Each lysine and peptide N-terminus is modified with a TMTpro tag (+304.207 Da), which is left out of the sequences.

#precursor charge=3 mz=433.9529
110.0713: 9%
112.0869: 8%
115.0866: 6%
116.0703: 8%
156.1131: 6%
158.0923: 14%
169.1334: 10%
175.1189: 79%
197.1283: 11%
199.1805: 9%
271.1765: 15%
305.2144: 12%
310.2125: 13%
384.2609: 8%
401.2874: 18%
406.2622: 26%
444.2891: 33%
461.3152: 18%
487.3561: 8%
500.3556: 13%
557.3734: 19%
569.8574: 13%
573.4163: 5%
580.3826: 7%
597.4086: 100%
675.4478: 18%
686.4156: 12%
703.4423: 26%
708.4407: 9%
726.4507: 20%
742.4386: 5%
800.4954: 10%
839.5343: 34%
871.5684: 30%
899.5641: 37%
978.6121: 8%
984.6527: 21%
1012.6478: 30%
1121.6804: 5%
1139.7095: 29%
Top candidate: RIEPVLIR (prob. 0.99)
Mods: only the fixed ones
Theoretical neutral mass: 1298.8359 Da
Mass error: +0.7 ppm
Bond coverage: 7 of 7
Source protein: Serine protease inhibitor Kazal-type 1 (Spink1, P09036)
Residues whose order the peaks leave open: none
Ions assigned: 175.1189 -> y1; 401.2874 -> y3; 500.3556 -> y4; 597.4086 -> y5; 726.4507 -> y6; 839.5343 -> y7; 461.3152 -> b1; 703.4423 -> b3; 800.4954 -> b4; 899.5641 -> b5; 1012.6478 -> b6; 158.0923 -> y1-NH3; 271.1765 -> y2-NH3; 384.2609 -> y3-NH3; 580.3826 -> y5-NH3; 708.4407 -> y6-H2O; 557.3734 -> b2-NH3; 686.4156 -> b3-NH3; 675.4478 -> a3; 871.5684 -> a5; 984.6527 -> a6; 169.1334 -> PV-CO internal; 197.1283 -> PV internal; 310.2125 -> PVL internal; 112.0869 -> immonium R-NH3; 305.2144 -> tag ion

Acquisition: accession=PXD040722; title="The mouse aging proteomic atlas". Taxonomy: Mus musculus. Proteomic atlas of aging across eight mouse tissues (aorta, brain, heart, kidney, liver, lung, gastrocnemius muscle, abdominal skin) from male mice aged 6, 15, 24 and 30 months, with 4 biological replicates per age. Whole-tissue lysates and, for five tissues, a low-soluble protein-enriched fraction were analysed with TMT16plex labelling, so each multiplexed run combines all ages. Digestion of the proteins employed trypsin. What were the spectra measured on? Orbitrap Fusion Lumos.